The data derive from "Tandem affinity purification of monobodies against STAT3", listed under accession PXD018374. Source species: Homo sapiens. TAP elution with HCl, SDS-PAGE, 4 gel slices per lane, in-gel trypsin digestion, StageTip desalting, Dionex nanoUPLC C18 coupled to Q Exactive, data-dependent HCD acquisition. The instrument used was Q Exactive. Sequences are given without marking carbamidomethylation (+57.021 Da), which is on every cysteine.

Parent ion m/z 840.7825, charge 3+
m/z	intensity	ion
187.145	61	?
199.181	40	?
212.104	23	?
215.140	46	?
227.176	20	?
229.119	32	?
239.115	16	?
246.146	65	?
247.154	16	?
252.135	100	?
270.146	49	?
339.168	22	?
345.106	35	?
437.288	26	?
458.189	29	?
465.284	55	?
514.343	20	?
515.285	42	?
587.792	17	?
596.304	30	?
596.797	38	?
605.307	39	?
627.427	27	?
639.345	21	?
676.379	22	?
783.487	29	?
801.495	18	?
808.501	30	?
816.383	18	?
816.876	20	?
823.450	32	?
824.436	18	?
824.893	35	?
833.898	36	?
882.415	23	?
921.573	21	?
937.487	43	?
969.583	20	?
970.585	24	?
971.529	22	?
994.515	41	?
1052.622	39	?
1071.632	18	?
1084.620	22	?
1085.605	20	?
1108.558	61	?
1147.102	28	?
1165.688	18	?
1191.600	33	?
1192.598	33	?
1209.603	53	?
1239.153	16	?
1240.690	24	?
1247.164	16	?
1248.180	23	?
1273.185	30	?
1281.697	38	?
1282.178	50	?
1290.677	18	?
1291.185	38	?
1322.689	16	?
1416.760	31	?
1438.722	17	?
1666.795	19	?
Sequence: no reliable match
Measured neutral mass: 2519.326 Da